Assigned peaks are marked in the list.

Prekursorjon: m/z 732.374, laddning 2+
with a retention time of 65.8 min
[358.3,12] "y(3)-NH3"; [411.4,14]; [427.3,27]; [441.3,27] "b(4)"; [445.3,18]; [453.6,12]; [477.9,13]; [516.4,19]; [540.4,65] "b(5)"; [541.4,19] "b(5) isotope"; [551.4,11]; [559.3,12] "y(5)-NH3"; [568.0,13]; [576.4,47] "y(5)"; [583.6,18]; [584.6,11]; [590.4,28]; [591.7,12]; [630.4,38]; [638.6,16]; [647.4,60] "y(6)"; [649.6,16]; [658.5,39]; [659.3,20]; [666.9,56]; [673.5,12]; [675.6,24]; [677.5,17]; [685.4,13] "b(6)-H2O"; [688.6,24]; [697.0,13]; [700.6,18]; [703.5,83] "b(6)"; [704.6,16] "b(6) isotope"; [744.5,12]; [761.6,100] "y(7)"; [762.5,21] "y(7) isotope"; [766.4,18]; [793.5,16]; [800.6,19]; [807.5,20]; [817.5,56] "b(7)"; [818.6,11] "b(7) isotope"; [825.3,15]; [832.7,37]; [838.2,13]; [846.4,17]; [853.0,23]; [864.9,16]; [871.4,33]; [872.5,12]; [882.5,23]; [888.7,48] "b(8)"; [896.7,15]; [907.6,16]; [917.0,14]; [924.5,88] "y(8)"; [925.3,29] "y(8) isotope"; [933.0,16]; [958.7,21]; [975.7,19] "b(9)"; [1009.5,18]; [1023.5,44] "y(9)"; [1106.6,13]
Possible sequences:
1. IIDVVYNASNNEL: 99%
Monoisotopic mass: 1462.7304 Da | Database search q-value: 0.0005 | Species: Homo sapiens | Residues whose order the peaks leave open: I1-V4, N10-L13

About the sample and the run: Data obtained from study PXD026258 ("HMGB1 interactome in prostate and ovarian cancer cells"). Sample: Homo sapiens. Recorded for this sample: material: cancer cells. Digested with trypsin. Tandem mass spectra were obtained on LTQ Orbitrap Velos by means of CID fragmentation. Fragment tolerance: 0.5 m/z.